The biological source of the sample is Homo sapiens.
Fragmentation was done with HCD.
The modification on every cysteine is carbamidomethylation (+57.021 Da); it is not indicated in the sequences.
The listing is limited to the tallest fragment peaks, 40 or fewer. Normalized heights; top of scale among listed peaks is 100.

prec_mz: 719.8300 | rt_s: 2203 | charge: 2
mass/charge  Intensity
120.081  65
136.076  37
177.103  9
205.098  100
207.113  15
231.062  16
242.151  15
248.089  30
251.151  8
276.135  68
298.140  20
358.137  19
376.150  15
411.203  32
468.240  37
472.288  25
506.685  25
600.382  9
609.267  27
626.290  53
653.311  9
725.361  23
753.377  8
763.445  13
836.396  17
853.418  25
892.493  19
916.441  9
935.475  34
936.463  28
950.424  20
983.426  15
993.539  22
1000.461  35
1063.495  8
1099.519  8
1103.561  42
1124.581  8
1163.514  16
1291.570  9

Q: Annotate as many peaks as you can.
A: 248.089 y2+; 376.150 y3+; 626.290 y5+; 725.361 y6+; 853.418 y7+; 1000.461 y8+; 1163.514 y9+; 1291.570 y11+; 205.098 b2+; 276.135 b3+; 950.424 b8+; 1063.495 b9+; 653.311 b11++; 231.062 y2-NH3+; 358.137 y3-H2O+; 609.267 y5-NH3+; 836.396 y7-NH3+; 983.426 y8-NH3+; 1099.519 y9-CH4SO+; 177.103 a2+; 242.151 internal IQ; 251.151 internal HI; 120.081 immonium F; 136.076 immonium Y

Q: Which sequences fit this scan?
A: {"FGAYM[Oxidation]QVHIQND": 0.99}